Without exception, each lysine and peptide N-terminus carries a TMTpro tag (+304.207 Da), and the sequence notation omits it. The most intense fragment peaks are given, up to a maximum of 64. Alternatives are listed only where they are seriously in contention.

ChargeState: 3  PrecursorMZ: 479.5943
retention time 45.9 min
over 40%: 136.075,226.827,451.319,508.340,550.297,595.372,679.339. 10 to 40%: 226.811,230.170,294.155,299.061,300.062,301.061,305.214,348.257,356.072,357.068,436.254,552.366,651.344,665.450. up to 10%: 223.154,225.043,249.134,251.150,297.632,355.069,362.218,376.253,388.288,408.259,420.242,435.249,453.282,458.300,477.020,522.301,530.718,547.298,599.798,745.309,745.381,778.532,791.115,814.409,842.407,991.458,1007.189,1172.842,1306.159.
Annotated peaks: 136.075 -> Imm-Y; 305.214 -> cleaved tag; 408.259 -> a1; 436.254 -> b1; 451.319 -> y1; 508.340 -> y2; 522.301 -> a2; 550.297 -> b2; 595.372 -> y3; 651.344 -> a3; 679.339 -> b3; 814.409 -> a4; 842.407 -> b4
Proposed peptide: MNEYSGK - firm, 98%
Calculated monoisotopic mass: 1435.7626 Da
Precursor error: -1.1 ppm
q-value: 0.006
Source protein: DUF4097 domain-containing protein (Bd2093, Q6MLC0)
Neutral mass: 1435.761 Da
Stretches of unproven order: none

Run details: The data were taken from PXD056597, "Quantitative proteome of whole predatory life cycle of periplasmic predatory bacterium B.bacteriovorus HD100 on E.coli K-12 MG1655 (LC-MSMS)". Organism: Bdellovibrio bacteriovorus HD100. Conditions of this sample: strain: HD100 and K-12 MG1655; material: cell pellet; genotype: wild type; medium: Ca/HEPES buffer. Digestion of the proteins employed trypsin. For these measurements the instrument was Orbitrap Fusion Lumos.